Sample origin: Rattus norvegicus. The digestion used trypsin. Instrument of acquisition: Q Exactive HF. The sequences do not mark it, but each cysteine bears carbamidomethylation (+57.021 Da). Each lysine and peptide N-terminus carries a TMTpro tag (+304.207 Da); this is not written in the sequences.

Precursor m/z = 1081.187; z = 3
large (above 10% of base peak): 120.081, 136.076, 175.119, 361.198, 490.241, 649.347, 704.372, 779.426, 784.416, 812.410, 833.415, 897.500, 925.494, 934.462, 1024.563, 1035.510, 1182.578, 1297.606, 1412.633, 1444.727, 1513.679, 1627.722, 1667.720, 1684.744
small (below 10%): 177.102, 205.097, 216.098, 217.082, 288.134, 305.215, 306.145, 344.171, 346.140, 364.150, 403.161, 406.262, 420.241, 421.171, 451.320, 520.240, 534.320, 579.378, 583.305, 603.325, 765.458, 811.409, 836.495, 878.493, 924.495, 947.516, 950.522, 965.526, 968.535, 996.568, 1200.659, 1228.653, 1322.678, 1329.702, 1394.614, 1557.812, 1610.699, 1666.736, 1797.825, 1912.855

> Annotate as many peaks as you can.
mz,ion
175.12,y1 +R
361.20,y2 +W
490.24,y3 +E
603.33,y4 +L
704.37,y5 +T
833.42,y6 +E
934.46,y7 +T
1035.51,y8 +T
1182.58,y9 +F
1297.61,y10 +D
1412.63,y11 +D
1513.68,y12 +T
1627.72,y13 +N
1684.74,y14 +G
1797.83,y15 +L
1912.86,y16 +D
406.26,b1 +T
534.32,b2 +Q
649.35,b3 +D
812.41,b4 +Y
925.49,b5 +I
1024.56,b6 +V
1228.65,b8 +GF
1329.70,b9 +T
1444.73,b10 +D
1557.81,b11 +L
344.17,y2-NH3
1394.61,y11-H2O
1610.70,y13-NH3
1666.74,y14-H2O
1667.72,y14-NH3
784.42,a4
897.50,a5
996.57,a6
1200.66,a8
177.10,internal GF-CO
205.10,internal GF
216.10,internal NT
217.08,internal TD
288.13,internal GFT-H2O
306.15,internal GFT
346.14,internal FTD-H2O
364.15,internal FTD
421.17,internal GFTD
520.24,internal QDYI
120.08,F immonium
136.08,Y immonium
305.22,intact tag

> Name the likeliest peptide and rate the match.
{"TQDYIVGFTDLGNTDDFTTETLEWR": "almost certain, 99%"}